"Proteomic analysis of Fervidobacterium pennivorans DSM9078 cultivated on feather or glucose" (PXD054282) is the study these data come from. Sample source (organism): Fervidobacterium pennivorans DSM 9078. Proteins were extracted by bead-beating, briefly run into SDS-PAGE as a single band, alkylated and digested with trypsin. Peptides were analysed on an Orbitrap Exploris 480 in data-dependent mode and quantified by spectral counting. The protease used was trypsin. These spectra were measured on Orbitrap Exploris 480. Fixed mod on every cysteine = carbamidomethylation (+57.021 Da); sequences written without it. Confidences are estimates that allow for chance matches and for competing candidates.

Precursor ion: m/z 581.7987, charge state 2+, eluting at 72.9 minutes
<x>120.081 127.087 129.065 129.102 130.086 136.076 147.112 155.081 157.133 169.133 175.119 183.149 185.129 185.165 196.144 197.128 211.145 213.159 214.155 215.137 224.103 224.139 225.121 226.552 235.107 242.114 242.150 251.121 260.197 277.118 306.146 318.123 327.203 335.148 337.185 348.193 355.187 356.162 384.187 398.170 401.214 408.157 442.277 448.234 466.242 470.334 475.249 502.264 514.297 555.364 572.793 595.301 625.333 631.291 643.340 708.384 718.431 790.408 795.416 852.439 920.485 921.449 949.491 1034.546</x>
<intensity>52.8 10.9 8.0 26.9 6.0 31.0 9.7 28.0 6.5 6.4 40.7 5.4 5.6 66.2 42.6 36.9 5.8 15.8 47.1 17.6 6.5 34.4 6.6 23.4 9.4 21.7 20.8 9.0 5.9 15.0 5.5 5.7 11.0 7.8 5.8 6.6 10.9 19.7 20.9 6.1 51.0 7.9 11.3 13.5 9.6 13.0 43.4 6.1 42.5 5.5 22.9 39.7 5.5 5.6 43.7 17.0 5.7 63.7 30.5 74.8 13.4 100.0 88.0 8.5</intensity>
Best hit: QLMFEIPER
Reliability: 99%
Other candidates: none in contention
Mods: none; Monoisotopic mass: 1161.5852 Da; Mass error: -2.0 ppm; Explained intensity: 42%; Bonds covered: 6 of 8; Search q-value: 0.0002; Protein match: Transcription elongation factor GreA (greA, H9UDF0); Position in protein: 24-32; Precursor neutral mass: 1161.583 Da
Annotation: {"F immonium": 120.08, "y1": 175.12, "internal IP-CO": 183.15, "internal IP": 211.15, "a2": 214.16, "b2-H2O": 224.14, "b2-NH3": 225.12, "b2": 242.15, "internal FE": 277.12, "b3-NH3": 356.16, "y3-NH3": 384.19, "y3": 401.21, "internal MFE": 408.16, "y4": 514.30, "precursor-H2O++": 572.79, "y5-H2O": 625.33, "b5-H2O": 631.29, "y5": 643.34, "y6": 790.41, "y7": 921.45}
Looks chimeric with: VIPGSLFICR, 2+, precursor 581.33. Ions: b2 213.16, y2 335.15, y3 448.23, y4 595.30, y5 708.38, y6 795.42, y7 852.44, y8 949.49